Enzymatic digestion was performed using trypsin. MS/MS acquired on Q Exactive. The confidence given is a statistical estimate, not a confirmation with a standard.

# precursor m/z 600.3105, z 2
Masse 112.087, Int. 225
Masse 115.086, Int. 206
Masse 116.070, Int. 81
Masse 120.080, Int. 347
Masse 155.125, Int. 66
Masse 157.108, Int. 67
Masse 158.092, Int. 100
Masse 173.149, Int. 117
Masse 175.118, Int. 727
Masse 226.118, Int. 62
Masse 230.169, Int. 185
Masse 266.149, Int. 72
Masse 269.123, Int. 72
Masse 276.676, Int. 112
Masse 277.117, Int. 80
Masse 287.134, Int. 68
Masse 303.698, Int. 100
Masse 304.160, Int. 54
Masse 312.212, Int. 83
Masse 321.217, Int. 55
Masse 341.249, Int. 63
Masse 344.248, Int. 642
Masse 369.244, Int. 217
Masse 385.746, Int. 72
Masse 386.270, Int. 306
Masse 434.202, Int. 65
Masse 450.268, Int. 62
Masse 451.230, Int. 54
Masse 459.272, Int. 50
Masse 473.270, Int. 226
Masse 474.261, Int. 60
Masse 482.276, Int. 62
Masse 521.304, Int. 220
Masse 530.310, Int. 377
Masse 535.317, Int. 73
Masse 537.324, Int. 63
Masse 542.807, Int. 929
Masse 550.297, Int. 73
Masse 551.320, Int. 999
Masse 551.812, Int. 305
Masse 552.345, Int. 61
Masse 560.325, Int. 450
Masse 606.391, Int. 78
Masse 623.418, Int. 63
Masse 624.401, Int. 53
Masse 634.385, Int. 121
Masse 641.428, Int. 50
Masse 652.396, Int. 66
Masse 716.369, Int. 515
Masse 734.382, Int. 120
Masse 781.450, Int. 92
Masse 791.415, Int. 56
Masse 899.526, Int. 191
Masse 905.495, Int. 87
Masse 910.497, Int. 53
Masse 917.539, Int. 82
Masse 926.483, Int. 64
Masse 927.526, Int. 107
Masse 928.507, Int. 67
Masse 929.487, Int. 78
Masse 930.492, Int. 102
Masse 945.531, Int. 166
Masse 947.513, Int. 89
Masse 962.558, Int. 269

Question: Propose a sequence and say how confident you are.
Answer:
- [TMT6plex]-RPS[Phospho]VFER (confident)

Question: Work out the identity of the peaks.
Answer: {"112.087": "immonium R-NH3", "120.080": "immonium F", "157.108": "y1-H2O+", "158.092": "y1-NH3+", "175.118": "y1+", "230.169": "whole tag", "287.134": "y2-NH3+", "304.160": "y2+", "386.270": "b1+", "434.202": "y3-NH3+", "451.230": "y3+", "550.297": "y4+", "551.320": "precursor-H3PO4++", "552.345": "b3-H3PO4+", "716.369": "y6-H3PO4+", "927.526": "b6-H3PO4+"}

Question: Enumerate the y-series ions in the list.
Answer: y1, y2, y3 and y4.

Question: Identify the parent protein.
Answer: Zinc finger CCCH domain-containing protein 13 (ZC3H13, Q5T200), residues 23 to 29.